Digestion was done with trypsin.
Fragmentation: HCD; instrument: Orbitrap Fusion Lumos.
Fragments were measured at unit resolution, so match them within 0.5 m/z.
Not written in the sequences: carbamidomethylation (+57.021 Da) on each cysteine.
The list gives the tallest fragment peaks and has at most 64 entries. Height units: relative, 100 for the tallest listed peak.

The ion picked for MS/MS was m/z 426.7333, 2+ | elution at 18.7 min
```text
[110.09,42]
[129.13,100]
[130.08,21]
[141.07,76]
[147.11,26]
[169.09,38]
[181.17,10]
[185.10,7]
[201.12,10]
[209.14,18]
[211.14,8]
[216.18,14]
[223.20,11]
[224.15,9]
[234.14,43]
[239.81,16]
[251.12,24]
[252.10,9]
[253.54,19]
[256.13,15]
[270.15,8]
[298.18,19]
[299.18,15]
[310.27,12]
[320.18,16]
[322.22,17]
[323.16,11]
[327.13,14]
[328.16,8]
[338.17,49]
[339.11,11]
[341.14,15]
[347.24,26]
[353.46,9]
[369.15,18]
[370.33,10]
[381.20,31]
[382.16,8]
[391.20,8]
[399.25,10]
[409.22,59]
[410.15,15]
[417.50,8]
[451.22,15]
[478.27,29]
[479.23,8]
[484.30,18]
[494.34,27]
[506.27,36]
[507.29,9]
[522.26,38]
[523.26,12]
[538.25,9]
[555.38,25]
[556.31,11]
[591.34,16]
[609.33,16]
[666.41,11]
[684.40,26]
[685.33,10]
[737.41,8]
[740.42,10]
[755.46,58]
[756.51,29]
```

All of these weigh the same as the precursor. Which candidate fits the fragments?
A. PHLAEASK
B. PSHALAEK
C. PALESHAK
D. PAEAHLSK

D, namely PAEAHLSK. b and y ions matched in the spectrum: 6 for A, 8 for B, 5 for C and 14 for D.

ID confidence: firm, 99%
Peak identities: y_1 = 147.11 | y_2 = 234.14 | y_3 = 347.24 | y_4 = 484.30 | y_5 = 555.38 | y_6 = 684.40 | y_7 = 755.46 | b_2 = 169.09 | b_3 = 298.18 | b_4 = 369.15 | b_5 = 506.27 | y_1-H2O = 129.13 | y_2-H2O = 216.18 | y_6-H2O = 666.41 | y_7-H2O = 737.41 | a_2 = 141.07 | a_3 = 270.15 | imm. H = 110.09 | b_5 M+1 = 507.29 | y_5 M+1 = 556.31 | y_6 M+1 = 685.33 | y_7 M+1 = 756.51